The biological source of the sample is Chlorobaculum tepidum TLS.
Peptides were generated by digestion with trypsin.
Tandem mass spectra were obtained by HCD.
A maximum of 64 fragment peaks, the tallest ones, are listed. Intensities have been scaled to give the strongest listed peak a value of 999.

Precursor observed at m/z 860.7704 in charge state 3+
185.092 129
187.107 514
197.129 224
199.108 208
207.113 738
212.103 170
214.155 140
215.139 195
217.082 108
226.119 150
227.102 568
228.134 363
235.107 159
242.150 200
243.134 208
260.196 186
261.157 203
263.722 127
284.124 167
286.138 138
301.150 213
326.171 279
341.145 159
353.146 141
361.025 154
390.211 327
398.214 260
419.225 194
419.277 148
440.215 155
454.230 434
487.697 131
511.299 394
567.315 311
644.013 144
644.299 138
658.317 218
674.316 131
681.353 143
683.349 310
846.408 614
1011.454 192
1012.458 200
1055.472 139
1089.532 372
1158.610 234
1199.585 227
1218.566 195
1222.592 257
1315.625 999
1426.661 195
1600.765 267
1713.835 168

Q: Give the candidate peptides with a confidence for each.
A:
1. SVNPEVQIIGVEPEGSVYGDLHGGK | 99%

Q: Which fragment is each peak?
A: b2 (187.107), y3 (261.157), b3-17 (284.124), int(GVE) (286.138), b3 (301.150), int(PEV) (326.171), int(NPE) (341.145), y4 (398.214), int(VNPE) (440.215), int(PEVQ) (454.230), y5 (511.299), int(PEVQI) (567.315), y13^2 (658.317), y7 (683.349), y8 (846.408), y11 (1089.532), y12 (1218.566), y13 (1315.625), y14-18 (1426.661), y16 (1600.765), y17 (1713.835)

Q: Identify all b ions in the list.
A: b2 and b3.

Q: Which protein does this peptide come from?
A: Cysteine synthase/cystathionine beta-synthase family protein (CT1921, Q8KB68), residues 193 to 217.

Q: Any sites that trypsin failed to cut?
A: No.

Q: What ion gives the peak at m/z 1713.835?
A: The ion y17 gives the peak at m/z 1713.835; it corresponds to the last 17 residues (IGVEPEGSVYGDLHGGK), charge 1+.